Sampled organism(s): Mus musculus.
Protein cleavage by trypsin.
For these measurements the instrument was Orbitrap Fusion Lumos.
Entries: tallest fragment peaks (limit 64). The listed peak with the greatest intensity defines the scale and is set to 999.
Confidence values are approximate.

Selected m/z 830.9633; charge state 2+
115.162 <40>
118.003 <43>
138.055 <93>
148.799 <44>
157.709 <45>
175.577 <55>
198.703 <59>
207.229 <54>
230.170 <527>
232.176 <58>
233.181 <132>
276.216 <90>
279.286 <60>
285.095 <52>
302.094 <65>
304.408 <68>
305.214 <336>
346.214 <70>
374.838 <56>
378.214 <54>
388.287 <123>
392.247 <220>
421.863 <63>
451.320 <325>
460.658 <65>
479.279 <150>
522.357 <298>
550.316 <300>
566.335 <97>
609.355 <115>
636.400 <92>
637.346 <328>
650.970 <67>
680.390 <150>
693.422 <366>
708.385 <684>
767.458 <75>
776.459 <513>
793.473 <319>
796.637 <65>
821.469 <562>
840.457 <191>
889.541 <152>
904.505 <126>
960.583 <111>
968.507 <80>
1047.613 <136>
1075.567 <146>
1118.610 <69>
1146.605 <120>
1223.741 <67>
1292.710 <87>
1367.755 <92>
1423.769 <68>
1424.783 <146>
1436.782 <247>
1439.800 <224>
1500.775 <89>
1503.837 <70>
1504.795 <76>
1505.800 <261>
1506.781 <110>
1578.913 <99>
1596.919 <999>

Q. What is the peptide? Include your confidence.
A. [TMTpro]-SSASAIM[Oxidation]GNAK[TMTpro], confident

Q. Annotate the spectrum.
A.
305.214,tag ion
392.247,b1
451.320,y1
479.279,b2
522.357,y2
550.316,b3
609.355,a4
636.400,y3
637.346,b4
680.390,a5
693.422,y4
708.385,b5
776.459,y5-CH4SO
793.473,a6
821.469,b6
840.457,y5
889.541,y6-CH4SO
904.505,b7-CH4SO
960.583,y7-CH4SO
968.507,b7
1047.613,y8-CH4SO
1075.567,b9-CH4SO
1146.605,b10-CH4SO